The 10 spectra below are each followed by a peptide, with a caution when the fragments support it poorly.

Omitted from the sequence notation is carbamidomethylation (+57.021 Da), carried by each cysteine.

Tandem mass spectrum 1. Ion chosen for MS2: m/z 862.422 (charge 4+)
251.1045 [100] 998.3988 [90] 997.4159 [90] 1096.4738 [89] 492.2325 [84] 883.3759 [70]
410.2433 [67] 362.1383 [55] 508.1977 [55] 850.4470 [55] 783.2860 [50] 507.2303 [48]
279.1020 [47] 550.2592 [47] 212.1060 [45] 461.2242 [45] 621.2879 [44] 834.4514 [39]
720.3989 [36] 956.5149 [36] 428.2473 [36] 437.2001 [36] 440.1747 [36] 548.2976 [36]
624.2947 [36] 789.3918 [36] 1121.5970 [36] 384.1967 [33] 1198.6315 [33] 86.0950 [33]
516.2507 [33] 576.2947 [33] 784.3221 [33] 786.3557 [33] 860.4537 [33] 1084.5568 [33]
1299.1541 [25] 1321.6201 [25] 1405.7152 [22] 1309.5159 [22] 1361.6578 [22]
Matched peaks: y(4) at 492.23, y(6) +CM at 783.29, y(8) +DV at 997.42, y(9) +V at 1096.47, b(2) +DY at 279.10, b(4) +TQ at 508.20, b(5) +I at 621.29, b(3)-H2O at 362.14, a(2) at 251.10, L/I immonium at 86.10
Peptide matches: {"DYTQINVGNLELSANHNILQIVDVCMESEK": "60%"}

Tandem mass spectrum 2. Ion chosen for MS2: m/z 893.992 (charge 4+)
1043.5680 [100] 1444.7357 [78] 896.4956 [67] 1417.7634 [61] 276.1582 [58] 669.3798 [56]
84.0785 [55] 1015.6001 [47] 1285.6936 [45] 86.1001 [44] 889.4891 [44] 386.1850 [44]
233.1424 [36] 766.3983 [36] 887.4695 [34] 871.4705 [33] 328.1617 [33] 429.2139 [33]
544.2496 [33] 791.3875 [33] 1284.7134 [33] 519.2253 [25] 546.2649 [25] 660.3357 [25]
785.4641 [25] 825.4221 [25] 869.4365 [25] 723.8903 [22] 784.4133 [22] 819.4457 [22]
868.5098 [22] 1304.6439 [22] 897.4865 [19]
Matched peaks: y(2) +EK at 276.16, b(6) at 669.38, b(8) +NL at 896.50, b(9) +F at 1043.57, b(11) +LQ at 1284.71, b(12) +C at 1444.74, y(8)-H2O at 868.51, b(7)-NH3 at 766.40, precursor-H2O++++ at 889.49, int. AQQ at 328.16, int. CPK at 386.19
Peptide matches: {"VRGNLENLFLQCPKPTLQQISHIAQQLGLEK": "60%"}

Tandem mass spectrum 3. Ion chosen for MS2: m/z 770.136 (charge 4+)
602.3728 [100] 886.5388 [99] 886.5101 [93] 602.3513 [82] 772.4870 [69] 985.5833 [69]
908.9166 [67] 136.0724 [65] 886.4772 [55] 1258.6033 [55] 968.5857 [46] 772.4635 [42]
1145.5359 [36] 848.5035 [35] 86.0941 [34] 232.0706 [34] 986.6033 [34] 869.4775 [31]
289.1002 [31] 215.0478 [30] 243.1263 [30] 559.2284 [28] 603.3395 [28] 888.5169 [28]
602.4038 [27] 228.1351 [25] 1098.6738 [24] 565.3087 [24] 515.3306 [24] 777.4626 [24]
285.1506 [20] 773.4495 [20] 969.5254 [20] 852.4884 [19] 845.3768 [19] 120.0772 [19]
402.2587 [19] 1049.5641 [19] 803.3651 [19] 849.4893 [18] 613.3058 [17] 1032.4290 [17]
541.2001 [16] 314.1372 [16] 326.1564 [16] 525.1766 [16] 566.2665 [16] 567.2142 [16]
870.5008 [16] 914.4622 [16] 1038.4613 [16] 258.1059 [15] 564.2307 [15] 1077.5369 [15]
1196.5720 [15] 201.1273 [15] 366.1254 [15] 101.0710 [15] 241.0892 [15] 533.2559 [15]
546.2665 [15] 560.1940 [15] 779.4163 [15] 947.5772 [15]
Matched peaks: y(4) at 515.33, y(5) +S at 602.35, y(7) +GI at 772.46, y(8) +N at 886.51, y(9) +V at 985.58, y(10) +L at 1098.67, b(2) +AC at 232.07, b(3) +G at 289.10, b(9) at 1032.43, b(11) +LI at 1258.60, b(16)++ at 908.92, y(8)-NH3 at 869.48, b(18)-NH3++ at 1038.46, L/I immonium at 86.09, Q immonium at 101.07
Peptide matches: {"ACGYDSLQHLINQNSDYLVNGISLNLR": "90%"}
Chemical formula: C132H209N39O44S
Calculated monoisotopic mass: 3076.5036 Da
Share of listed intensity explained: 33%

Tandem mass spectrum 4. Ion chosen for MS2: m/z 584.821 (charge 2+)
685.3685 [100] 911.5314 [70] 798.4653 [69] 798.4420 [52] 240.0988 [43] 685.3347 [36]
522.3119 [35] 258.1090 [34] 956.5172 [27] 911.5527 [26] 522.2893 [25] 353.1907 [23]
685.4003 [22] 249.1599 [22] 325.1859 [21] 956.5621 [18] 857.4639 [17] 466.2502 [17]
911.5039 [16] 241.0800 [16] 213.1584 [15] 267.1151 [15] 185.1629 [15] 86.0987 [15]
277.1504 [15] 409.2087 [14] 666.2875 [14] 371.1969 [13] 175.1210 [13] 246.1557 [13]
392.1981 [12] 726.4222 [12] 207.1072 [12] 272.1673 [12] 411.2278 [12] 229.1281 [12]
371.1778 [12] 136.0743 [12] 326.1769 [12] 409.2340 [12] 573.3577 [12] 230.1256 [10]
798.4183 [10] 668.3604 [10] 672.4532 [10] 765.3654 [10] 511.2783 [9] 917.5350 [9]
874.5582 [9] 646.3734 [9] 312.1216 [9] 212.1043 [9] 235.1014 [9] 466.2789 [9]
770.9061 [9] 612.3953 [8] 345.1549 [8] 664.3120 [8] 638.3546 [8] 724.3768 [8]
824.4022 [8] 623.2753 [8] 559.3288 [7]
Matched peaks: y(1) +R at 175.12, y(2) +A at 246.16, y(4) +LY at 522.31, y(5) +Y at 685.37, y(6) +L at 798.44, y(7) +L at 911.53, b(2) +EQ at 258.11, b(3) +L at 371.20, y(2)-NH3 at 229.13, y(3)-NH3 at 392.20, b(2)-H2O at 240.10, b(2)-NH3 at 241.08, L/I immonium at 86.10, Y immonium at 136.07
Peptide matches: {"EQLLYLYAR": "99%"}
Chemical formula: C55H85N13O15
Calculated monoisotopic mass: 1167.6288 Da
Share of listed intensity explained: 38%

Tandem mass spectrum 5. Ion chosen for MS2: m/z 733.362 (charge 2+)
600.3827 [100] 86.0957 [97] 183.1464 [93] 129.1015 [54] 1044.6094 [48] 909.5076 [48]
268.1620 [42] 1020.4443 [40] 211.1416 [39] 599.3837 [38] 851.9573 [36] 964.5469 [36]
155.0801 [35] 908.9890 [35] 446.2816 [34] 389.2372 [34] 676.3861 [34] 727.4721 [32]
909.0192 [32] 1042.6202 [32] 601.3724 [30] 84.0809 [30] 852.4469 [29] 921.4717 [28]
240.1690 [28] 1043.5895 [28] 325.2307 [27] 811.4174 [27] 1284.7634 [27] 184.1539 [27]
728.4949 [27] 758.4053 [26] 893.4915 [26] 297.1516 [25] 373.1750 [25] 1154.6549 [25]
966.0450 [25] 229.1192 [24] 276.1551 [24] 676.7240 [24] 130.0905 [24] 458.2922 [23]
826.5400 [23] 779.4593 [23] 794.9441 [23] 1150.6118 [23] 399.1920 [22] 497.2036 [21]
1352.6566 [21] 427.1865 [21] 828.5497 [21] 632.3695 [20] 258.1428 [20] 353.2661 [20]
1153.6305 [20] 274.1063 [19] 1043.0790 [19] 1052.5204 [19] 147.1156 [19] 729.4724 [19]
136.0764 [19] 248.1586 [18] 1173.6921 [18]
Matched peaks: y(1) +K at 147.12, y(3) +WI at 446.28, y(5) +SV at 632.37, y(6) +F at 779.46, y(7) +N at 893.49, y(8) +A at 964.55, y(10) +AD at 1150.61, y(12) +DS at 1352.66, b(2) +LD at 229.12, b(10) at 1020.44, y(1)-H2O at 129.10, K-NH3 immonium at 84.08, L/I immonium at 86.10
Peptide matches: {"LDSADANFSVWIK": "99%"}
Chemical formula: C67H100N16O21
Calculated monoisotopic mass: 1464.7249 Da
Share of listed intensity explained: 23%

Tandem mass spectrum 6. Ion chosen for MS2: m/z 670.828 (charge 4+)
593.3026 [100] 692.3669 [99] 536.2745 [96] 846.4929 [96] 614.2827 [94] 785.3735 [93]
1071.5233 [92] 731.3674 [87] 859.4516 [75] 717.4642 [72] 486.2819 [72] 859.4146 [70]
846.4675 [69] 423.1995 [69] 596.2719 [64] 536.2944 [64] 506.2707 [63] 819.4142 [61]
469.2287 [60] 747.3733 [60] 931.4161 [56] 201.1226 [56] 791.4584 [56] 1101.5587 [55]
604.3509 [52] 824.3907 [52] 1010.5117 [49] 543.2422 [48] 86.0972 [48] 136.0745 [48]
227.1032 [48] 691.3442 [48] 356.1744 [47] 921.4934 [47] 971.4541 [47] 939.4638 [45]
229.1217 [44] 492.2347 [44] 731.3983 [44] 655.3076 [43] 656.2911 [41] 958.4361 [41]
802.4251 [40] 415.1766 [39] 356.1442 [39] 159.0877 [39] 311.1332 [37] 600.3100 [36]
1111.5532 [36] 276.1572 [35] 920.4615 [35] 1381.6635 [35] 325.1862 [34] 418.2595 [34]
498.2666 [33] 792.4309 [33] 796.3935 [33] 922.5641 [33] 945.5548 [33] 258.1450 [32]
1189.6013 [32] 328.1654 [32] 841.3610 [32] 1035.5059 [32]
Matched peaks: y(2) +EK at 276.16, y(6) at 731.37, y(7) +A at 802.43, y(8) +G at 859.45, y(10) +NQ at 1101.56, y(14)++ at 785.37, b(4) at 415.18, b(5) +Q at 543.24, b(6) +A at 614.28, b(9) +PLW at 1010.51, b(10) +T at 1111.55, y(2)-H2O at 258.15, b(6)-H2O at 596.27, L/I immonium at 86.10
Peptide matches: {"SPETQAPLWTPEEINQGAMNPLEK": "90%"}
Chemical formula: C117H182N30O40S
Calculated monoisotopic mass: 2679.2850 Da
Share of listed intensity explained: 24%

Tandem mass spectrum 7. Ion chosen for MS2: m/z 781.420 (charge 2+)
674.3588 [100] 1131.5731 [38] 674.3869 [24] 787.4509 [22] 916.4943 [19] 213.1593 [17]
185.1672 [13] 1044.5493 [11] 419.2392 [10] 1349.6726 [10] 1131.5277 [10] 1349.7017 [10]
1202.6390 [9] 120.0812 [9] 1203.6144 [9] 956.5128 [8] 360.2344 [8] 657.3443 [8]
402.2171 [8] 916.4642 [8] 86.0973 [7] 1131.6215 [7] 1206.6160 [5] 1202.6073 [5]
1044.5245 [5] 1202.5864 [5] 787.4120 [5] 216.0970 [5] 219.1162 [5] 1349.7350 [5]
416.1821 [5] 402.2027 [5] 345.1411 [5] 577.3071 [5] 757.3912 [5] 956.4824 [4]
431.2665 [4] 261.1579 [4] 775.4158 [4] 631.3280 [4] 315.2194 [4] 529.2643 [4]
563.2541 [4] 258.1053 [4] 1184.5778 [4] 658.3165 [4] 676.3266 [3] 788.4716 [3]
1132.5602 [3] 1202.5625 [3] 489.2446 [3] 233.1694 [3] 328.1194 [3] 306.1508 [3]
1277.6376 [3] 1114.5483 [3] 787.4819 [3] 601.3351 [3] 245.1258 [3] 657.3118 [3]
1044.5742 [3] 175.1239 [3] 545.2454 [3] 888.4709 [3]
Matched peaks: y(3) +PFR at 419.24, y(5) +AS at 577.31, y(6) +P at 674.36, y(7) +I at 787.45, y(8) +E at 916.49, y(9) +Q at 1044.55, y(10) +S at 1131.57, y(11) +A at 1202.61, y(12) +F at 1349.67, b(2) +VL at 213.16, b(3) +F at 360.23, b(4) +A at 431.27, b(8) at 888.47, y(3)-NH3 at 402.22, y(4)-NH3 at 489.24, y(6)-NH3 at 657.34, y(10)-NH3 at 1114.55, b(7)-H2O at 757.39, a(2) at 185.17, int. SQ at 216.10, int. PF at 245.13, int. LF at 261.16, int. SQE at 345.14, L/I immonium at 86.10, F immonium at 120.08
Peptide matches: {"VLFASQEIPASPFR": "99%"}
Chemical formula: C73H112N18O20
Calculated monoisotopic mass: 1560.8300 Da
Share of listed intensity explained: 61%

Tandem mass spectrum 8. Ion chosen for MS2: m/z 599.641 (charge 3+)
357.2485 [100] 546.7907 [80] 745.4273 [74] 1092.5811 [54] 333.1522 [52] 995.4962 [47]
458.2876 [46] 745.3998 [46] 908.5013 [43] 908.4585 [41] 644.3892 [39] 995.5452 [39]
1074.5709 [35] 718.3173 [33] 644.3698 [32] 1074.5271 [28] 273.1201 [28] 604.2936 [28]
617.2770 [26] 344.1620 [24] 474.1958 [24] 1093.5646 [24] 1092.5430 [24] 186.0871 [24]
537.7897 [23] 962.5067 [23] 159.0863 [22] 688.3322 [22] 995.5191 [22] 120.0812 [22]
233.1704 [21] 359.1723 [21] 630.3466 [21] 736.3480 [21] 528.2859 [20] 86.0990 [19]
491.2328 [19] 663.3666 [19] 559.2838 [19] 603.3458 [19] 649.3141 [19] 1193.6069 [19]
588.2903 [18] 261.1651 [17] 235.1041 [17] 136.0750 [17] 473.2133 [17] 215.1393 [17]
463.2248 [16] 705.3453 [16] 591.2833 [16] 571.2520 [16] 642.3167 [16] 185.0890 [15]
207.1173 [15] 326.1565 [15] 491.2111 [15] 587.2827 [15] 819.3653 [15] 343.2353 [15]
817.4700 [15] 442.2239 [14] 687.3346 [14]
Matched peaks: y(3) +PLK at 357.25, y(5) +WT at 644.37, y(6) +T at 745.43, y(7) +Y at 908.50, y(8) +S at 995.52, y(9) +P at 1092.58, y(9)++ at 546.79, y(10) +T at 1193.61, b(3) +SAN at 273.12, b(4) +A at 344.16, b(5) +F at 491.23, b(7) +LT at 705.35, y(9)-H2O at 1074.57, y(9)-H2O++ at 537.79, b(5)-H2O at 473.21, b(5)-NH3 at 474.20, b(6)-NH3 at 587.28, b(7)-H2O at 687.33, b(7)-NH3 at 688.33, int. AN at 186.09, int. LT at 215.14, L/I immonium at 86.10, F immonium at 120.08, Y immonium at 136.08
Peptide matches: {"SANAFLTPSYTWTPLK": "99%"}
Chemical formula: C85H125N19O24
Calculated monoisotopic mass: 1795.9145 Da
Share of listed intensity explained: 45%

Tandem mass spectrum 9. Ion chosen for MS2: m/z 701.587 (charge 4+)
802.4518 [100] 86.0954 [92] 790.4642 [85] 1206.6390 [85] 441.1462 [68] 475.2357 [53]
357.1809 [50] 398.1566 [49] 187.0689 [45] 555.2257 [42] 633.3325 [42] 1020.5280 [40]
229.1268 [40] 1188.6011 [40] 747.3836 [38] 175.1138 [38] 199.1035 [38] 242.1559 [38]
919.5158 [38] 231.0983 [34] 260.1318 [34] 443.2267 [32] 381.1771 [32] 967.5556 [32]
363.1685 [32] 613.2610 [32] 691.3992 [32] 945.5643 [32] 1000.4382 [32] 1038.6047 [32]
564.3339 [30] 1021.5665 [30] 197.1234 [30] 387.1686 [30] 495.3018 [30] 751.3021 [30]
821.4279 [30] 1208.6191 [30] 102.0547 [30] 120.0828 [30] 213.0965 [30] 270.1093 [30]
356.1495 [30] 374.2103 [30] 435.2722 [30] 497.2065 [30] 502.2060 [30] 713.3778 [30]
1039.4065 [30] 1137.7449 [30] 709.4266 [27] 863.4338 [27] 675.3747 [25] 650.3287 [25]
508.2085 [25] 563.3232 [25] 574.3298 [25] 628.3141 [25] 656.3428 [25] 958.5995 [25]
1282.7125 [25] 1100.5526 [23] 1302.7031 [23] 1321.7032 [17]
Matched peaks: y(3) +FLR at 435.27, y(4) +Q at 563.32, y(5) +Q at 691.40, y(6) +V at 790.46, y(7) +E at 919.52, y(8) +T at 1020.53, y(10) +GE at 1206.64, y(10)-H2O at 1188.60, L/I immonium at 86.10, E immonium at 102.05, F immonium at 120.08
Peptide matches: {"NDAPEEAGEGCVAAILGETEVQQFLR": "60%"}

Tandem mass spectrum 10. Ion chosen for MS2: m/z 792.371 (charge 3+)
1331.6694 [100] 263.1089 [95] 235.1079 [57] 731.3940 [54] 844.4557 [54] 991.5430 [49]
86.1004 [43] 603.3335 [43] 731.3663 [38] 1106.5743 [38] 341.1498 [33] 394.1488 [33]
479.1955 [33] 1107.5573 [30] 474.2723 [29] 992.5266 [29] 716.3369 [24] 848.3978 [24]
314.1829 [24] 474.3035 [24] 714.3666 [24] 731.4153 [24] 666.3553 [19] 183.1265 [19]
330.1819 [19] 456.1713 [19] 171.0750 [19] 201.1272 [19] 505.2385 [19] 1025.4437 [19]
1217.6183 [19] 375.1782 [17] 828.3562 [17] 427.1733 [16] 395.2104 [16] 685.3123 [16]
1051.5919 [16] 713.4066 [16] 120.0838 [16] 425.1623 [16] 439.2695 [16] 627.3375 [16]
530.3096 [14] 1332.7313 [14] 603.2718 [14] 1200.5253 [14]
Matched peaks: y(4) at 603.33, y(5) +Q at 731.39, y(6) +I at 844.46, y(7) +F at 991.54, y(8) +D at 1106.57, y(10) +PQ at 1331.67, y(10)++ at 666.36, b(2) +DF at 263.11, b(3) +M at 394.15, b(7) at 828.36, y(5)-NH3 at 714.37, y(9)-NH3 at 1217.62, a(2) at 235.11, int. DPQ at 341.15, F immonium at 120.08
Peptide matches: {"DFMLSFSTDPQDFIQEWLR": "90%"}
Chemical formula: C109H155N25O33S
Calculated monoisotopic mass: 2374.0940 Da
Share of listed intensity explained: 50%

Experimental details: The origin of the sample is Homo sapiens. Shotgun proteome profiling of a human induced pluripotent stem cell line using a long monolithic silica C18 column without prefractionation. Replicate injections were measured to build a protein database; no experimental comparison is designed. Cleaved with trypsin. Spectrometer: TripleTOF 5600.